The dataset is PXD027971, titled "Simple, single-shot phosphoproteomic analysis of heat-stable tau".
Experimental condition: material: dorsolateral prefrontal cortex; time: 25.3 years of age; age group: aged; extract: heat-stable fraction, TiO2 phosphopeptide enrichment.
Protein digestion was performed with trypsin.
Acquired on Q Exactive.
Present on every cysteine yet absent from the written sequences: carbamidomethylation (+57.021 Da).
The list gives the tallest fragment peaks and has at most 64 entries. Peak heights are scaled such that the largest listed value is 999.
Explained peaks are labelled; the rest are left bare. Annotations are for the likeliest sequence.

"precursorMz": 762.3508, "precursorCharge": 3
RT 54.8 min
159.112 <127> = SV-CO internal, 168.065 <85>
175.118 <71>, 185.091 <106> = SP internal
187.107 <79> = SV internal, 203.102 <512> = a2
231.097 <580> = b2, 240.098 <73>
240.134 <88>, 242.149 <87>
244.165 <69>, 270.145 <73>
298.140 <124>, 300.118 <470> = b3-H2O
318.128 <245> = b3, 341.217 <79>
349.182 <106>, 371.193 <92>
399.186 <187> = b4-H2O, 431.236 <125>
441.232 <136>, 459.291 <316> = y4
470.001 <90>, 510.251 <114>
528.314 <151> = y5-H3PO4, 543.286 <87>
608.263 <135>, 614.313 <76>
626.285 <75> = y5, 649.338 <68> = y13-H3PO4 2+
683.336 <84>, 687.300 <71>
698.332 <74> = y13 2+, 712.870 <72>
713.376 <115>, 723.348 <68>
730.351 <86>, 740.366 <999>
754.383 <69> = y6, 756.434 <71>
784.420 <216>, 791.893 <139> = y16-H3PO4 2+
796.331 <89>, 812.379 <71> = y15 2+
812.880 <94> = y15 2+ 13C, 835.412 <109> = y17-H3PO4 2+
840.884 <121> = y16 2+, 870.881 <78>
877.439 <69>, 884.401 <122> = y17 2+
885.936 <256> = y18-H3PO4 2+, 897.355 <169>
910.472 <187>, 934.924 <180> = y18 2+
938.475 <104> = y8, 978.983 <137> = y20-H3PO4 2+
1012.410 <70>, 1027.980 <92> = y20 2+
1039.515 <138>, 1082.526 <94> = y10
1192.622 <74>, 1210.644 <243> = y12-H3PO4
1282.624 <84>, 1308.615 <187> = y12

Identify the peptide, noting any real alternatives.
* TESVTSGPMSPEGSPSKS[+79.9663]PSKK | 0.95

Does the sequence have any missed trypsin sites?
Total missed: 2 (after K17 and K21).

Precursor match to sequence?
The theoretical value, m/z 762.3504, yields a relative error of +0.5 ppm.

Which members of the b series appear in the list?
b2 and b3.

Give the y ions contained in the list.
y4, y5, y6, y8, y10, y12, y13, y15, y16, y17, y18 and y20.